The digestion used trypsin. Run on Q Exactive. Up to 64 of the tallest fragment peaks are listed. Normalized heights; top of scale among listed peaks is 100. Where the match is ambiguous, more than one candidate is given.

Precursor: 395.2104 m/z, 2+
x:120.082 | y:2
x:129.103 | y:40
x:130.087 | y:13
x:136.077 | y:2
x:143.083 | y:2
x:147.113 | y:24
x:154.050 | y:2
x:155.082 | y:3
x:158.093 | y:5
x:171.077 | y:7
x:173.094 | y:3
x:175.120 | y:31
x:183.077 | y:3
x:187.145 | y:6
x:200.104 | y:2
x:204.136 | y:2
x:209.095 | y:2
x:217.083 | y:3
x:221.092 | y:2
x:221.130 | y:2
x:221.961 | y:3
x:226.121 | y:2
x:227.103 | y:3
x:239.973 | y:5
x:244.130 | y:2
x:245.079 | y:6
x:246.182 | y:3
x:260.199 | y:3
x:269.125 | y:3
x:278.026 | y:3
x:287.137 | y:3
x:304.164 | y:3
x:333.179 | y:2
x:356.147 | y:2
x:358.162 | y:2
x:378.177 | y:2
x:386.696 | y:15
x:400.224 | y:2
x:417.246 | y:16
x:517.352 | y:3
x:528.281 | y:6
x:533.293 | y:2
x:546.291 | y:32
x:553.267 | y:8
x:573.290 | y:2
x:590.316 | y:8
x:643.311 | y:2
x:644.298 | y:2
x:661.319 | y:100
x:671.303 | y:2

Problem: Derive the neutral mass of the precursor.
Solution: Applying (m/z − 1.00728) × 2 yields 788.406 Da.

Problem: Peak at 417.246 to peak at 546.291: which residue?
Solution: Taking the difference yields 129.045, in agreement with glutamate (E), residue mass 129.043.

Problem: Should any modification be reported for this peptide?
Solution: No, none to report.

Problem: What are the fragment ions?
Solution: y1 +K (147.113); y2 +G (204.136); y4 +NV (417.246); y5 +E (546.291); y6 +D (661.319); b2 +KD (244.130); b6 (643.311); y1-H2O (129.103); y1-NH3 (130.087); y4-NH3 (400.224); y5-H2O (528.281); y6-NH3 (644.298); b2-H2O (226.121); b2-NH3 (227.103); b3-NH3 (356.147); parent-NH3 2+ (386.696); int DE-CO (217.083); int DE (245.079)

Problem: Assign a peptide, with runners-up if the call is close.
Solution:
- KDENVGK - almost certain, 99%

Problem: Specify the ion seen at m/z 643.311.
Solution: It is b6 at m/z 643.311: the first 6 residues (KDENVG), charge 1+.

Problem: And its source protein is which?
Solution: Uncharacterized protein (At5g53930, A0A178UHW3), residues 101 to 107.